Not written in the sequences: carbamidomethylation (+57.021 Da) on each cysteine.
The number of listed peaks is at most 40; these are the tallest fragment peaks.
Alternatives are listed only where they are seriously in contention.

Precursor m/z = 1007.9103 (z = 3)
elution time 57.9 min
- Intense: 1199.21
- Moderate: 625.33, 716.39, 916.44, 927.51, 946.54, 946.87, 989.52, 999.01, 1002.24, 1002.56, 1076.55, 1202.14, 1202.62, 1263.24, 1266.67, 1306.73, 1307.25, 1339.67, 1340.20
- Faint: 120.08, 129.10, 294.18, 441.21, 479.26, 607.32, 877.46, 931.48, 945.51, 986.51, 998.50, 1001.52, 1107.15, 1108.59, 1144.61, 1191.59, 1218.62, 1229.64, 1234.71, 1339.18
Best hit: LAGPASGAPSPLLASLPLPTRPLQPPLDFK (prob. 90%)
Mods: none | Molecular formula: C141H229N35O38 | Monoisotopic mass: 3020.7063 Da | Observed mass: 3020.709 Da | Order taken from the database: L1-A5, P9-S10, P11-Q24, P25-L27, F29-K30
Explained peaks: 120.08 (Imm-F), 129.10 (y(1)-H2O), 294.18 (y(2)), 479.26 (b(6)-H2O), 607.32 (b(8)-H2O), 625.33 (b(8)), 716.39 (y(6)), 1002.24 (precursor-NH3 3+), 1107.15 (y(20) 2+), 1199.21 (y(22) 2+), 1234.71 (y(23) 2+), 1263.24 (y(24) 2+), 1306.73 (y(25) 2+), 1307.25 (b(27) 2+)

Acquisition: Experimental condition: run type: standard. Peptides were fragmented with HCD. These are synthetic peptides, not a digest.